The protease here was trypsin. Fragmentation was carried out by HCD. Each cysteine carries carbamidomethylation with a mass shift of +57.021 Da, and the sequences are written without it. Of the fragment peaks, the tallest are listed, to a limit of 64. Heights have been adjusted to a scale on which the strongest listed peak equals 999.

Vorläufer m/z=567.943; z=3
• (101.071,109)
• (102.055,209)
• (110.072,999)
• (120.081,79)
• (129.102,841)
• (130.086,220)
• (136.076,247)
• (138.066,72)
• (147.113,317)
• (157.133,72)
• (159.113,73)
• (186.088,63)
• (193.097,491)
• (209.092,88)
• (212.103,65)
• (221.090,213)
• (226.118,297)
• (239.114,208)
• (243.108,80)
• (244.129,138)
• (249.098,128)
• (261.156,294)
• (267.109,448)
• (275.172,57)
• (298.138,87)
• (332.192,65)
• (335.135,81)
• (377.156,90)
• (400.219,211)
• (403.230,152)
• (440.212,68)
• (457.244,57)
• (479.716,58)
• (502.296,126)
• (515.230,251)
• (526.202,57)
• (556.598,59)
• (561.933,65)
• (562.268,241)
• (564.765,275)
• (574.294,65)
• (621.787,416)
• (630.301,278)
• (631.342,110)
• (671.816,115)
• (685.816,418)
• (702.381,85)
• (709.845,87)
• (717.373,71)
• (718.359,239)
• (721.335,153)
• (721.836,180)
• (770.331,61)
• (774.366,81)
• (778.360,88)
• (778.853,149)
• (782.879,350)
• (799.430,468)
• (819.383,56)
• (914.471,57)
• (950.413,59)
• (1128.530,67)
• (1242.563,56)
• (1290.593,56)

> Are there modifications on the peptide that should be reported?
No reportable modification.

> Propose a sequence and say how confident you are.
HEQMFREAVNQANK (0.99)

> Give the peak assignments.
ion	m/z
imm(Q)	101.071
imm(E)	102.055
imm(H)	110.072
imm(F)	120.081
y1-H2O	129.102
y1-NH3	130.086
y1	147.113
int. AN	186.088
a2	239.114
int. NQ	243.108
y2-NH3	244.129
b2-H2O	249.098
y2	261.156
b2	267.109
y3	332.192
b3-H2O	377.156
b7²⁺	479.716
b8²⁺	515.230
b4	526.202
precursor-H2O³⁺	561.933
precursor-NH3³⁺	562.268
b9²⁺	564.765
y5	574.294
b10²⁺	621.787
b11²⁺	685.816
y12-NH3²⁺	709.845
y12²⁺	718.359
b12²⁺	721.335
b12²⁺+i	721.836
y13-NH3²⁺	774.366
b13²⁺	778.360
y13²⁺	782.879
b9	1128.530
b10	1242.563
Likely co-fragmented peptide: GYNPAEVGAAGK (2+, m/z 567.29): b2 221.090, y3 275.172, b3 335.135, y5 403.230, y6 502.296, y7 631.342, y8 702.381, y9 799.430